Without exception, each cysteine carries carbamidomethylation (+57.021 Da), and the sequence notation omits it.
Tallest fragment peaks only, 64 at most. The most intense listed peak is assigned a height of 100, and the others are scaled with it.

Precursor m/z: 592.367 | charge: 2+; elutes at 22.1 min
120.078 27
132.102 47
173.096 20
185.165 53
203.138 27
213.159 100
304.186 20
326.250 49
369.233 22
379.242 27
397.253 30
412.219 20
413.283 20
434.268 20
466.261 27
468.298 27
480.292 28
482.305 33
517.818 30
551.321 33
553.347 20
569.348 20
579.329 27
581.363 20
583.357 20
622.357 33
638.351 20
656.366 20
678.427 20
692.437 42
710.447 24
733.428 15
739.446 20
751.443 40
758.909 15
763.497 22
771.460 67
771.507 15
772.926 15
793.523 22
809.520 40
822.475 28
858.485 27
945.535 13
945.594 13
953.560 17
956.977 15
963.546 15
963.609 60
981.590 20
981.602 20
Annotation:
ion	m/z
y1	132.102
a2	185.165
y2	203.138
b2	213.159
y3	304.186
b3	326.250
b4	413.283
precursor-H2O^2+	583.357
b7-H2O	692.437
b7	710.447
y8	771.460
b8	809.520
y9	858.485
y10-H2O	953.560
b10	981.602
Matches:
  VLLSPLSVATAL (confidence 0.99)
Mods: none
Chemical formula: C55H98N12O16
Cleavages seen: 8 of 11
Measured neutral mass: 1182.719 Da

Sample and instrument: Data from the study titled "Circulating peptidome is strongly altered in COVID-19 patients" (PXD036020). The sample was prepared from Homo sapiens. Recorded for this sample: material: citrate plasma; extract: peptides (anion exchange enrichment, C18 SPE); clinical group: SARS-CoV-2 negative control. The workflow contained no protease digestion step. Measured on Q Exactive Plus.